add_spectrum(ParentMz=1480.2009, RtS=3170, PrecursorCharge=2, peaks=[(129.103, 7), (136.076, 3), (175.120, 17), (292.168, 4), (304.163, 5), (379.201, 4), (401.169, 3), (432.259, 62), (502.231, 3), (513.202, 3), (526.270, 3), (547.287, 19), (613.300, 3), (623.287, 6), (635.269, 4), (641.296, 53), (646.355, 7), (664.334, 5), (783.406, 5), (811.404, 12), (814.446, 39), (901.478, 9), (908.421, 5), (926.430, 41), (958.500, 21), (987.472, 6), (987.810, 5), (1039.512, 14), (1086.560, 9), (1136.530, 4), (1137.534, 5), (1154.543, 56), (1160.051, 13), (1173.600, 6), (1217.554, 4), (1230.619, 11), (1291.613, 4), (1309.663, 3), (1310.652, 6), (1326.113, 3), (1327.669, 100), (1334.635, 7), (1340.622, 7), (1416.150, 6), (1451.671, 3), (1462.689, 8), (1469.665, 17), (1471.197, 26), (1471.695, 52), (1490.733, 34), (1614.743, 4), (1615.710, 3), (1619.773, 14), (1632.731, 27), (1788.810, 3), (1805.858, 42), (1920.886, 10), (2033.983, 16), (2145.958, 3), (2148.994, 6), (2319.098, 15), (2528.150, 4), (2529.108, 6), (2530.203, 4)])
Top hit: KYSFDGLDLDWEYPGSQGSPAVDKER
Estimated probability: 99%
Error: +6.8 ppm; Explained intensity: 92%; Protein's organism: Homo sapiens; Observed mass: 2958.387 Da; Order not shown by the fragments: G6-L7, P20-A21
Labelled peaks: 1327.669 = y13, 432.259 = y3, 1154.543 = b10, 641.296 = b5, 1471.695 = parent-NH3++, 1805.858 = y16, 926.430 = b8, 814.446 = y7, 1490.733 = y14, 1632.731 = b13, 1471.197 = parent-H2O++, 958.500 = y9, 547.287 = y4, 1469.665 = b12, 175.120 = y1, 2033.983 = y18, 2319.098 = y21, 1619.773 = y15, 1039.512 = b9, 1160.051 = y21++, 811.404 = b7, 1230.619 = y12, 1920.886 = y17, 1086.560 = y10, 901.478 = y8, 1340.622 = b11, 646.355 = y5, 1416.150 = y25++, 1310.652 = y13-NH3, 2148.994 = y19, 623.287 = b5-H2O, 1173.600 = y11, 664.334 = y13++, 304.163 = y2, 908.421 = b8-H2O, 783.406 = a7, 379.201 = b3, 2528.150 = b23, 1136.530 = b10-H2O, 292.168 = b2, 1309.663 = y13-H2O, 2145.958 = b19, 136.076 = imm(Y), 613.300 = a5, 513.202 = internal YSFD, 1615.710 = b13-NH3, 526.270 = b4, 401.169 = internal DGLD, 1326.113 = y24-NH3++

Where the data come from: Origin (species): Homo sapiens. The proteins had been digested by trypsin. Spectra were acquired by HCD fragmentation.